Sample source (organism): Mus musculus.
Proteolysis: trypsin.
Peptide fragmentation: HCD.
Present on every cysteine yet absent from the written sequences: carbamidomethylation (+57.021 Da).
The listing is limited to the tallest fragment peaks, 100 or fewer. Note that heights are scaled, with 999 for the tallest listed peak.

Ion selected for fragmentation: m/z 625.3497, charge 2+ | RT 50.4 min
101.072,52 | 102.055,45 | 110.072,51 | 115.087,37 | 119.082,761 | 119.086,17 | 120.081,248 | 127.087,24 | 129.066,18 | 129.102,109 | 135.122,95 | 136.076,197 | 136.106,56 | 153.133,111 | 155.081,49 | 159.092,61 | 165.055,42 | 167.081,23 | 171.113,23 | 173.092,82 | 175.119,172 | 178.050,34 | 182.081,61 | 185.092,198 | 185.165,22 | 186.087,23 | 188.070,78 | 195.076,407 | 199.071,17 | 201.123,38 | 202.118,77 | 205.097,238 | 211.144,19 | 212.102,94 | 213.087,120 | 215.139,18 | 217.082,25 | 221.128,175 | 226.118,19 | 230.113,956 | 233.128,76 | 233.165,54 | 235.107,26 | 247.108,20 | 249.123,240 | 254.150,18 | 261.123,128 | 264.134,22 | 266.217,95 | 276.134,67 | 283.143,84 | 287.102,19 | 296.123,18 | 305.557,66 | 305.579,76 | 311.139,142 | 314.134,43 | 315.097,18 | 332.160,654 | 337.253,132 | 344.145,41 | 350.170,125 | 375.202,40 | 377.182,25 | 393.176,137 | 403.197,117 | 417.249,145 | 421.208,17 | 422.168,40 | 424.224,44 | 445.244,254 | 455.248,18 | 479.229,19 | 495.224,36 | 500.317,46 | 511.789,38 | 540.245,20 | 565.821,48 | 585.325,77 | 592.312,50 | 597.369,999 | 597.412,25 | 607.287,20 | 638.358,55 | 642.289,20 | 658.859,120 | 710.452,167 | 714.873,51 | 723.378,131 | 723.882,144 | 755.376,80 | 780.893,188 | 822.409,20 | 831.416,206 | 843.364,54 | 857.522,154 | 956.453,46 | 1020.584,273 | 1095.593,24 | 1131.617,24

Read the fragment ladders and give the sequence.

For precursor m/z 625.3497 and charge 2+: neutral mass 1248.685 Da.

In the y series, reading runs from the C-terminus and begins at water plus a proton (19.018):
y1 153.133: +134.115 = K(+6.02)
y2 266.217: +113.084 = L/I
y3 337.253: +71.036 = A
y4 500.317: +163.064 = Y
y5 597.369: +97.052 = P
y6 710.452: +113.083 = L/I
y7 857.522: +147.070 = F
y8 1020.584: +163.062 = Y
What remains between the final y ion and the whole peptide (MH+)? 229.11 = possibly Q + T

Here is the b series, read from the N-terminus and starting from a proton (1.007):
b2 230.113: +229.106 = possibly Q + T
b3 393.176: +163.063 = Y
b4 540.245: +147.069 = F

Partial sequence: [229.106 Da]YFLPYALK(+6.02). Read L as L or I.

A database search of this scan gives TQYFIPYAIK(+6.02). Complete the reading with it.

Gap 229.106 -> TQ (229.106)
Whole peptide: calculated 1248.685 Da, measured 1248.685.

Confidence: 99%
Peaks accounted for:
597.369: y5
230.113: b2
332.160: int(PYA)
1020.584: y8
445.244: int(IPYA)
120.081: imm. F
136.076: imm. Y
710.452: y6
857.522: y7
393.176: b3
337.253: y3
213.087: b2-NH3
153.133: y1
135.122: y1-H2O
266.217: y2
212.102: b2-H2O
202.118: a2
136.106: y1-NH3
101.072: imm. Q
500.317: y4
424.224: int(YFI)
1131.617: y9-NH3
540.245: b4